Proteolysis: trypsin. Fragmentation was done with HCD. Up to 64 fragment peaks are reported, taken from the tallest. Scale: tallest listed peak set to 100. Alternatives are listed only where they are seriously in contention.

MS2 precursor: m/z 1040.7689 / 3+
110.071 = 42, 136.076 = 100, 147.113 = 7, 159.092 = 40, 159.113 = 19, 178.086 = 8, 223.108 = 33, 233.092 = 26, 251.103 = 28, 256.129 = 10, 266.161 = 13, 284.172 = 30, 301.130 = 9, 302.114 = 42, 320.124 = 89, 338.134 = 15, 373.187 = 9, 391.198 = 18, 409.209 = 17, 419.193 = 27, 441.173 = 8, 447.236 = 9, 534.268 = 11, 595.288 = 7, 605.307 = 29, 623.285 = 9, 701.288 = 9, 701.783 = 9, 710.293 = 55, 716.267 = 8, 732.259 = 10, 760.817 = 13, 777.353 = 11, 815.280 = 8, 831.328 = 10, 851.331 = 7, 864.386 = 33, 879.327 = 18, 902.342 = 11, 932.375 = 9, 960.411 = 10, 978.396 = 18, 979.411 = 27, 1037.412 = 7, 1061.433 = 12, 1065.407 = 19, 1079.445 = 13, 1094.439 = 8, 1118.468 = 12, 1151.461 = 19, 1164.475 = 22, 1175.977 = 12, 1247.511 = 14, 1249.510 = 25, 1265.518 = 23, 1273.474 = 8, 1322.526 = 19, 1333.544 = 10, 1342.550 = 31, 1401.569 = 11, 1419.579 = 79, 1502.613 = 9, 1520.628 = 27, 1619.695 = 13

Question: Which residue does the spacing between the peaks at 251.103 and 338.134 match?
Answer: Between the peaks lies a gap of 87.031, matching serine (S), for which the residue mass is 87.032.

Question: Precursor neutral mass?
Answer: The calculation (m/z − 1.00728) × 3 returns 3119.285 Da.

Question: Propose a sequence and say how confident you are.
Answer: YSSVWFDSNDHYVTPGNGDDSGDASYHK (99%)

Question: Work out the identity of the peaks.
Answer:
  110.07 H immonium
  136.08 Y immonium
  147.11 y1
  159.09 W immonium
  223.11 a2
  233.09 b2-18
  251.10 b2
  256.13 internal TPG
  266.16 y2-18
  284.17 y2
  301.13 internal HY
  320.12 b3-18
  338.13 b3
  373.19 internal SVW
  419.19 b4-18
  441.17 internal PGNGD
  447.24 y3
  534.27 y4
  595.29 a5
  605.31 y5
  623.29 b5
  701.29 y14-18(2+)
  701.78 y14-17(2+)
  710.29 y14(2+)
  760.82 y15(2+)
  777.35 y7
  864.39 y8
  960.41 y18(2+)
  979.41 y9
  1094.44 y10
  1118.47 y21(2+)
  1151.46 y11
  1175.98 y22(2+)
  1249.51 y23(2+)
  1322.53 y13
  1333.54 y24-18(2+)
  1342.55 y24(2+)
  1401.57 y14-18
  1419.58 y14
  1502.61 y15-18
  1520.63 y15
  1619.70 y16

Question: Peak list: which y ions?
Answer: y1, y2, y3, y4, y5, y7, y8, y9, y10, y11, y13, y14, y15, y16, y18, y21, y22, y23 and y24.

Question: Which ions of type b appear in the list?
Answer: b2, b3 and b5.